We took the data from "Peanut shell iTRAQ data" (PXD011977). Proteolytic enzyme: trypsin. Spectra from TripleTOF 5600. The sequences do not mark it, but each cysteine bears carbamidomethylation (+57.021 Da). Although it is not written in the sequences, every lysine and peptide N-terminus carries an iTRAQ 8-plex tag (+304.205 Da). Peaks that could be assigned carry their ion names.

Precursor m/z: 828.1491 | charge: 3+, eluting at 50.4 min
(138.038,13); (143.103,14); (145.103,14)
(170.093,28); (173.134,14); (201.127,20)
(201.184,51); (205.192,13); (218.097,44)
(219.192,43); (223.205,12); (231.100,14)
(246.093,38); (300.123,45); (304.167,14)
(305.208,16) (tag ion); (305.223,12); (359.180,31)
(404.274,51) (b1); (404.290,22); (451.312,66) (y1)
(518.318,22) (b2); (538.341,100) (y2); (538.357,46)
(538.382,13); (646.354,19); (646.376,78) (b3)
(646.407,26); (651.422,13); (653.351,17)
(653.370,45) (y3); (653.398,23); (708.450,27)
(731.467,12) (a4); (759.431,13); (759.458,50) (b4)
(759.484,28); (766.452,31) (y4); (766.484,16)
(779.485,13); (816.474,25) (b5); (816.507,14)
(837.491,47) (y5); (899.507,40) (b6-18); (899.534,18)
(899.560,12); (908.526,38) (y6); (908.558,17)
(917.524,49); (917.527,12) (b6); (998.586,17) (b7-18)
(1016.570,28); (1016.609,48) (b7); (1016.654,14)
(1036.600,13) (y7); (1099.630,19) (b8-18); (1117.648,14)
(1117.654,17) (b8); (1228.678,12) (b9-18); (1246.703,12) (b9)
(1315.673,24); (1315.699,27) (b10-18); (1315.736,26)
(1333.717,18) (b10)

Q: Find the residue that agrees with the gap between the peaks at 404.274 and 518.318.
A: The gap amounts to 114.044; the matching residue is asparagine (N) at residue mass 114.043.

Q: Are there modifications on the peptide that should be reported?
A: No, none.

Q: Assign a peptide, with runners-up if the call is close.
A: VNQIGTVTESIQAALDSK 99%

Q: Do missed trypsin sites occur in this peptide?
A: There are none.

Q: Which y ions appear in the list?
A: y1, y2, y3, y4, y5, y6 and y7.